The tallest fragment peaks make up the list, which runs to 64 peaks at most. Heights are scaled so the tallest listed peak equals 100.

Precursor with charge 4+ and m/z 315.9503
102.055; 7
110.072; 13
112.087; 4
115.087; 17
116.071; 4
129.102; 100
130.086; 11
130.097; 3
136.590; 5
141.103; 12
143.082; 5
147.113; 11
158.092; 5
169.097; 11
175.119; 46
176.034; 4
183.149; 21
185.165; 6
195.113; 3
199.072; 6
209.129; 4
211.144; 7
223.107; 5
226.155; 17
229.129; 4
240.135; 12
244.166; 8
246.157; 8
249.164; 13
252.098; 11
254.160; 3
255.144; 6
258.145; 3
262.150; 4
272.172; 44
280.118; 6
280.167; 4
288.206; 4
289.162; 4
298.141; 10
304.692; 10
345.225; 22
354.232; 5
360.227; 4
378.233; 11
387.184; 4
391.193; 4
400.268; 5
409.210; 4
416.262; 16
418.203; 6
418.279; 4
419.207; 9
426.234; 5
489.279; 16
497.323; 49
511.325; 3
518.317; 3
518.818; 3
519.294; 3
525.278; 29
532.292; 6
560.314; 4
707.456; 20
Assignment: KPAEKPLPKPR (99%)
PTMs: none | Formula: C58H101N17O14 | Intensity explained: 39% | Bond coverage: 8 of 10 | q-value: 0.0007 | From protein: Hepatoma-derived growth factor-related protein 2 (HDGFL2, Q7Z4V5) | Position in protein: 278-288 | Taxon: Homo sapiens | Measured neutral mass: 1259.772 Da
Assigned peaks: 497.323 y4, 175.119 y1, 272.172 y2, 707.456 y6, 226.155 b2, 249.164 y4^2, 378.233 y10^3, 298.141 int(PAE), 102.055 imm(E), 255.144 y2-17, 158.092 y1-17, 400.268 y3, 426.234 b4, 136.590 y2^2, 354.232 y6^2, 112.087 imm(R-17), 280.167 b3-17, 209.129 b2-17, 418.279 y7^2, 409.210 b4-17, 518.818 y9^2 isotope, 518.317 y9^2, 254.160 y2-18

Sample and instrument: The sample originates from Homo sapiens. Sample details: material: prostate tissue; clinical group: benign prostatic hyperplasia. Protease: trypsin. The peptide ions were fragmented by HCD; the mass spectrometer was Q Exactive.